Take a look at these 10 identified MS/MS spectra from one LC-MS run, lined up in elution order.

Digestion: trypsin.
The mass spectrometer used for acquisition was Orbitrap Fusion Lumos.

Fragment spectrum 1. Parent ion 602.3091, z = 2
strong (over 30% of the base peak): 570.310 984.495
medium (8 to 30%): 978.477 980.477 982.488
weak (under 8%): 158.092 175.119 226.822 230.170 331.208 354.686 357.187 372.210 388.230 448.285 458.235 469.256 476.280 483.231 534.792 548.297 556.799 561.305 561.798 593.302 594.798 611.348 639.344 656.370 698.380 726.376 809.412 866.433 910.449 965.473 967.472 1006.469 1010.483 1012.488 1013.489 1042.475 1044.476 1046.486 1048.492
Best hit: [+304.2071]-GNYSM[+15.9949]GVR
How sure: 90%
Calculated mass: 1202.6038 Da
Cleavages seen: 5 of 7
Neutral mass: 1202.604 Da
Explained peaks: 175.119: y1, 331.208: y3, 476.280: b2, 639.344: b3, 726.376: b4, 158.092: y1-NH3, 809.412: b5-CH4SO, 866.433: b6-CH4SO, 448.285: a2, 611.348: a3, 698.380: a4, 570.310: precursor-CH4SO²⁺, 593.302: precursor-H2O²⁺

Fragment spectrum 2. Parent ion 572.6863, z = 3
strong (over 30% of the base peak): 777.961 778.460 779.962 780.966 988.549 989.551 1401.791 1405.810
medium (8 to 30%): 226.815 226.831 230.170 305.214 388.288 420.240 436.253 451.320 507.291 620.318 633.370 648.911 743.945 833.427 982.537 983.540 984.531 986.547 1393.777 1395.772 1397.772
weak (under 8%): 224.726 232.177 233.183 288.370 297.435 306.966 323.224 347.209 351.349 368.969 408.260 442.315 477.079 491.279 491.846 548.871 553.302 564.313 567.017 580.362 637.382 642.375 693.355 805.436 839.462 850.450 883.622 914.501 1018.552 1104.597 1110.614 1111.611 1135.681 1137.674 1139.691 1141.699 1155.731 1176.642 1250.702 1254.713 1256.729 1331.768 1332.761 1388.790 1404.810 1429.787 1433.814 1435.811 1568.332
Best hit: [+304.2071]-DAENVK[+304.2071]K[+304.2071]
How sure: 90%
Calculated mass: 1715.0399 Da
Cleavages seen: 6 of 6
Neutral mass: 1715.037 Da
Explained peaks: 451.320: y1, 883.622: y2, 442.315: y2²⁺, 491.846: y3²⁺, 548.871: y4²⁺, 648.911: y6²⁺, 420.240: b1, 491.279: b2, 620.318: b3, 833.427: b5, 633.370: b6²⁺, 805.436: a5, 567.017: precursor-NH3³⁺, 305.214: tag ion

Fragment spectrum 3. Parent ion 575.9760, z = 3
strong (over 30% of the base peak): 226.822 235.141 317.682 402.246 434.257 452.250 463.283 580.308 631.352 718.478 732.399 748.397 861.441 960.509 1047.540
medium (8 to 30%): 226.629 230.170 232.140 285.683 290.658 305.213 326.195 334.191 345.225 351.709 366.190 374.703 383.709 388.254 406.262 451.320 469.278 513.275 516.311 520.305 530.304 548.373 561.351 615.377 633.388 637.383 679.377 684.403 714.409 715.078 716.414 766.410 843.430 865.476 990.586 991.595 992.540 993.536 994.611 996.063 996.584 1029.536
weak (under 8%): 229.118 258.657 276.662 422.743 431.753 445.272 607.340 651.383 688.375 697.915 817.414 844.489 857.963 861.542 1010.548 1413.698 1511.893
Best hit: [+304.2071]-M[+15.9949]QVSVETTQGLGR
How sure: 99%
Calculated mass: 1724.9052 Da
Cleavages seen: 11 of 12
Neutral mass: 1724.906 Da
Explained peaks: 232.140: y2, 345.225: y3, 402.246: y4, 530.304: y5, 631.352: y6, 732.399: y7, 861.441: y8, 960.509: y9, 1047.540: y10, 452.250: b1, 580.308: b2, 679.377: b3, 766.410: b4, 865.476: b5, 513.275: y5-NH3, 843.430: y8-H2O, 1029.536: y10-H2O, 516.311: b2-CH4SO, 615.377: b3-CH4SO, 748.397: b4-H2O, 651.383: a3, 229.118: int. VE, 305.213: tag ion

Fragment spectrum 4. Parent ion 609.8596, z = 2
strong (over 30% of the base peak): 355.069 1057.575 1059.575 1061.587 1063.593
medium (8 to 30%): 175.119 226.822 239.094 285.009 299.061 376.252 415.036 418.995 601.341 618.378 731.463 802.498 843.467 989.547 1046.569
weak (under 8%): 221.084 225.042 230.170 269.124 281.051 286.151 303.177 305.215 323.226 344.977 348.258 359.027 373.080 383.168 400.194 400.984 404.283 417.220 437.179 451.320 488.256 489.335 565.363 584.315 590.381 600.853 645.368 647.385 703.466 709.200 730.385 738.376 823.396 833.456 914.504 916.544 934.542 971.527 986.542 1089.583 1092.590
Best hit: [+304.2071]-AIELANQR
How sure: 99%
Calculated mass: 1217.7053 Da
Cleavages seen: 7 of 7
Neutral mass: 1217.705 Da
Explained peaks: 175.119: y1, 303.177: y2, 417.220: y3, 488.256: y4, 601.341: y5, 730.385: y6, 843.467: y7, 376.252: b1, 489.335: b2, 618.378: b3, 731.463: b4, 802.498: b5, 916.544: b6, 286.151: y2-NH3, 400.194: y3-NH3, 584.315: y5-NH3, 348.258: a1, 590.381: a3, 703.466: a4, 600.853: precursor-H2O²⁺, 305.215: tag ion

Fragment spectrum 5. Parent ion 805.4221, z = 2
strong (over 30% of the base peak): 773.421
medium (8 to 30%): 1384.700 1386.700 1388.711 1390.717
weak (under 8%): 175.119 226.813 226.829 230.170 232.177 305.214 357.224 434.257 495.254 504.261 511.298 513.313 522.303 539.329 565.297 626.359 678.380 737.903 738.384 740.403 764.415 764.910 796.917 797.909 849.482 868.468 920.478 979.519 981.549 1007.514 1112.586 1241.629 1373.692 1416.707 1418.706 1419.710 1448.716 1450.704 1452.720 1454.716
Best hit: [+304.2071]-EMLQNSPM[+15.9949]ALR
How sure: 90%
Calculated mass: 1608.8288 Da
Cleavages seen: 6 of 10
Neutral mass: 1608.830 Da
Explained peaks: 175.119: y1, 434.257: b1, 565.297: b2, 678.380: b3, 920.478: b5, 1007.514: b6, 539.329: y5-CH4SO, 626.359: y6-CH4SO, 740.403: y7-CH4SO, 868.468: y8-CH4SO, 981.549: y9-CH4SO, 1112.586: y10-CH4SO, 1418.706: b10-NH3, 979.519: a6, 773.421: precursor-CH4SO²⁺, 305.214: tag ion, 1419.710: b10-NH3 M+1

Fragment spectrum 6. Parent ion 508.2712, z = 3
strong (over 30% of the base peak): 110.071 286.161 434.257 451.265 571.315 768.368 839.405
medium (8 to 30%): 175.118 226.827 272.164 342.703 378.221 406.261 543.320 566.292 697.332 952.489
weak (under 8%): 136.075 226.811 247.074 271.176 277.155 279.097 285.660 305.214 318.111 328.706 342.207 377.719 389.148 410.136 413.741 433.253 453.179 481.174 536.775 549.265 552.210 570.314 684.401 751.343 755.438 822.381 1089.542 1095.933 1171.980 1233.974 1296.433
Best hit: [+304.2071]-EHLAAMDYLR
How sure: 99%
Calculated mass: 1521.7934 Da
Cleavages seen: 8 of 9
Neutral mass: 1521.792 Da
Explained peaks: 175.118: y1, 451.265: y3, 566.292: y4, 697.332: y5, 768.368: y6, 839.405: y7, 952.489: y8, 1089.542: y9, 434.257: b1, 571.315: b2, 286.161: b2²⁺, 684.401: b3, 342.703: b3²⁺, 755.438: b4, 378.221: b4²⁺, 413.741: b5²⁺, 536.775: b7²⁺, 271.176: y2-NH3, 433.253: y3-H2O, 549.265: y4-NH3, 751.343: y6-NH3, 822.381: y7-NH3, 277.155: b2-H2O²⁺, 406.261: a1, 543.320: a2, 247.074: int. MD, 279.097: int. DY, 318.111: int. AMD, 389.148: int. AAMD, 410.136: int. MDY, 481.174: int. AMDY, 110.071: immonium H, 136.075: immonium Y, 305.214: tag ion

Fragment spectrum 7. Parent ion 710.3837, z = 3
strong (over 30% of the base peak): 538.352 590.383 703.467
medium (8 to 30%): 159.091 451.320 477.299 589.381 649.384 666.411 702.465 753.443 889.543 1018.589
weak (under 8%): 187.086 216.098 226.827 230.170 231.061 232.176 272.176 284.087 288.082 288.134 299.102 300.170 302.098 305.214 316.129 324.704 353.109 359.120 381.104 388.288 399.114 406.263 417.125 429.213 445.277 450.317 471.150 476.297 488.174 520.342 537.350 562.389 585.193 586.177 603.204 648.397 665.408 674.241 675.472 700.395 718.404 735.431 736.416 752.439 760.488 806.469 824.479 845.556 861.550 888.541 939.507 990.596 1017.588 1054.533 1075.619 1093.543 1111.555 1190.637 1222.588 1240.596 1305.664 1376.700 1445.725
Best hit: [+304.2071]-TAIIWEGDDASQSK[+304.2071]
How sure: 99%
Calculated mass: 2128.1297 Da
Cleavages seen: 13 of 13
Neutral mass: 2128.129 Da
Explained peaks: 451.320: y1, 538.352: y2, 666.411: y3, 753.443: y4, 824.479: y5, 939.507: y6, 1054.533: y7, 1111.555: y8, 1240.596: y9, 406.263: b1, 477.299: b2, 590.383: b3, 703.467: b4, 889.543: b5, 1018.589: b6, 1075.619: b7, 1190.637: b8, 1305.664: b9, 1376.700: b10, 520.342: y2-H2O, 648.397: y3-H2O, 649.384: y3-NH3, 324.704: y3-H2O²⁺, 735.431: y4-H2O, 736.416: y4-NH3, 806.469: y5-H2O, 1093.543: y8-H2O, 1222.588: y9-H2O, 1445.725: b11-H2O, 562.389: a3, 675.472: a4, 861.550: a5, 990.596: a6, 216.098: int. SQ, 231.061: int. DD, 272.176: int. IW-CO, 284.087: int. EGD-H2O, 288.082: int. GDD, 288.134: int. WE-CO, 300.170: int. IW, 302.098: int. EGD, 316.129: int. WE, 359.120: int. GDDA, 417.125: int. EGDD, 429.213: int. IWE, 488.174: int. WEGD, 159.091: immonium W, 305.214: tag ion

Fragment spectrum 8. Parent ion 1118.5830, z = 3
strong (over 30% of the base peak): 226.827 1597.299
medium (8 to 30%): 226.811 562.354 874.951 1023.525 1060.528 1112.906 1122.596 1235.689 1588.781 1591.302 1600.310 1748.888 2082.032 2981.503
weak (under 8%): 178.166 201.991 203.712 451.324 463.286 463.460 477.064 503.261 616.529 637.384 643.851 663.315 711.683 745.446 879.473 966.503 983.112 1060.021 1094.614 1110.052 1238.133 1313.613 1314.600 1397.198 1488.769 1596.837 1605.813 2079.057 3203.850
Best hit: [+304.2071]-GTVSTESGVLNQQPYGFNTRFEGEK[+304.2071]
How sure: 90%
Calculated mass: 3352.7185 Da
Cleavages seen: 11 of 24
Neutral mass: 3352.727 Da
Explained peaks: 451.324: y1, 637.384: y3, 1488.769: y10, 1748.888: y12, 874.951: y12²⁺, 1060.021: y15²⁺, 1238.133: y19²⁺, 463.286: b2, 562.354: b3, 879.473: b6, 966.503: b7, 1023.525: b8, 1122.596: b9, 1235.689: b10, 1112.906: precursor-NH3³⁺, 1060.528: y15²⁺ M+1

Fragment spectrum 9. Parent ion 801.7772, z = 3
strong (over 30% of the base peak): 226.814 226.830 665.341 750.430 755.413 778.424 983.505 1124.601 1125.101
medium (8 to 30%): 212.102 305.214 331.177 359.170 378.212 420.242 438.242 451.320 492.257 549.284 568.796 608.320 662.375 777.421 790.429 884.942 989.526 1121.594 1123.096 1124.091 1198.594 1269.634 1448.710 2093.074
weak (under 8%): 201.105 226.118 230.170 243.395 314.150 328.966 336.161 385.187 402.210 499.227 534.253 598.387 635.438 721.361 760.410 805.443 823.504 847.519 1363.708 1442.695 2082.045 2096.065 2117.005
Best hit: [+304.2071]-DEIQFYATGARPDLAK[+304.2071]
How sure: 90%
Calculated mass: 2402.3091 Da
Cleavages seen: 7 of 15
Neutral mass: 2402.310 Da
Explained peaks: 451.320: y1, 635.438: y3, 847.519: y5, 420.242: b1, 549.284: b2, 662.375: b3, 790.429: b4, 884.942: b13²⁺, 305.214: tag ion

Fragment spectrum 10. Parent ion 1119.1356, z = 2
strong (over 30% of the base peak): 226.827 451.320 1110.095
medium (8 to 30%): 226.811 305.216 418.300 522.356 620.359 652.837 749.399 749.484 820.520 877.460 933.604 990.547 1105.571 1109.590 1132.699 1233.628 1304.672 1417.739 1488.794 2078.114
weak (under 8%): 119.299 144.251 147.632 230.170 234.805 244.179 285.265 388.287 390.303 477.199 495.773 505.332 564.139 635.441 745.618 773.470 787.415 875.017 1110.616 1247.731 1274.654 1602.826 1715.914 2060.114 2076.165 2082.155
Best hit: [+304.2071]-ISDEQLDQAIANIAK[+304.2071]
How sure: 99%
Calculated mass: 2236.2560 Da
Cleavages seen: 14 of 14
Neutral mass: 2236.257 Da
Explained peaks: 451.320: y1, 522.356: y2, 635.441: y3, 749.484: y4, 820.520: y5, 933.604: y6, 1132.699: y8, 1247.731: y9, 418.300: b1, 505.332: b2, 620.359: b3, 749.399: b4, 877.460: b5, 990.547: b6, 1105.571: b7, 1233.628: b8, 1304.672: b9, 1417.739: b10, 1488.794: b11, 1602.826: b12, 1715.914: b13, 390.303: a1, 1110.616: precursor-NH3²⁺, 305.216: tag ion